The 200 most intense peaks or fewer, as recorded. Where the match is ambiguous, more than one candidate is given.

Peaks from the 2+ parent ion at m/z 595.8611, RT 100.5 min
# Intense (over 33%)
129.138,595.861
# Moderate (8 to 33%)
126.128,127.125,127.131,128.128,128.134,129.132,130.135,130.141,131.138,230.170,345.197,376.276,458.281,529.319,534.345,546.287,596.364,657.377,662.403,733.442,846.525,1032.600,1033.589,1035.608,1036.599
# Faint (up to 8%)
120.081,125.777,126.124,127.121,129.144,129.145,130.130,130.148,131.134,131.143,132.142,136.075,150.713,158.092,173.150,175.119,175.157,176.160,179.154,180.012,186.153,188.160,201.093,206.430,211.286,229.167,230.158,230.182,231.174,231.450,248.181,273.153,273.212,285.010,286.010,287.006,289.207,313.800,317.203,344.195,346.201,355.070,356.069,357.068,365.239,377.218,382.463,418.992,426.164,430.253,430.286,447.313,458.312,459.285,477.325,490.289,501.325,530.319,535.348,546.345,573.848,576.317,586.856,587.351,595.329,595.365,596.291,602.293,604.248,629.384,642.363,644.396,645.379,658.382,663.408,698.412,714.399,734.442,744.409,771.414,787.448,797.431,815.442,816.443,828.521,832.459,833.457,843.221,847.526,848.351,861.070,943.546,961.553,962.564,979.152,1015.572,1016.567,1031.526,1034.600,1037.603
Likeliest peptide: [+229.1629]-DLAQGTK[+229.1629] [good, 95%]
Formula: C46[13C]8H93N11[15N]2O16 | Theoretical neutral mass: 1189.7072 Da | Share of listed intensity explained: 77% | Backbone bonds with an ion: 6 of 6 | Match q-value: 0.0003
Annotated peaks: 126.124 (reporter ion), 126.128 (reporter ion), 127.121 (reporter ion), 127.125 (reporter ion), 127.131 (reporter ion), 128.128 (reporter ion), 128.134 (reporter ion), 129.132 (reporter ion), 129.138 (reporter ion), 129.144 (reporter ion), 129.145 (reporter ion), 130.130 (reporter ion), 130.135 (reporter ion), 130.141 (reporter ion), 130.148 (reporter ion), 131.134 (reporter ion), 131.138 (reporter ion), 131.143 (reporter ion), 132.142 (reporter ion 13C), 230.170 (tag ion), 231.174 (tag ion 13C), 317.203 (a1), 345.197 (b1), 346.201 (b1 13C), 376.276 (y1), 430.286 (a2), 458.281 (b2), 459.285 (b2 13C), 477.325 (y2), 501.325 (a3), 529.319 (b3), 530.319 (b3 13C), 534.345 (y3), 535.348 (y3 13C), 586.856 (parent-H2O^2), 587.351 (parent-NH3^2), 595.861 (parent^2), 596.364 (parent^2 13C), 629.384 (a4), 644.396 (y4-H2O), 645.379 (y4-NH3), 657.377 (b4), 658.382 (b4 13C), 662.403 (y4), 663.408 (y4 13C), 714.399 (b5), 733.442 (y5), 734.442 (y5 13C), 787.448 (a6), 797.431 (b6-H2O), 815.442 (b6), 816.443 (b6 13C), 828.521 (y6-H2O), 846.525 (y6), 847.526 (y6 13C)

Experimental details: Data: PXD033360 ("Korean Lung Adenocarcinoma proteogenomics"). The sample is from Homo sapiens. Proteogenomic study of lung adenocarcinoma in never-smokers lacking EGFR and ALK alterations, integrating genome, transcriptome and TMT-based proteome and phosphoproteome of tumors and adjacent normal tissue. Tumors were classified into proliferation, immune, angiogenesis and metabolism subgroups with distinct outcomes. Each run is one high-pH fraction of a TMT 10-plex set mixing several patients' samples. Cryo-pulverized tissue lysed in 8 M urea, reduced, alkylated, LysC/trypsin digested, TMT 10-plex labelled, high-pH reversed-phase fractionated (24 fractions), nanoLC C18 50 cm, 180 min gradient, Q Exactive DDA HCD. The sample: material: lung tissue; clinical group: never-smoker lung adenocarcinoma without EGFR or ALK alteration; extract: tryptic peptides, high-pH reversed-phase fraction, global proteome; fraction: 18. Peptides were generated by digestion with trypsin. The measurements used Q Exactive as the mass spectrometer and HCD for fragmentation.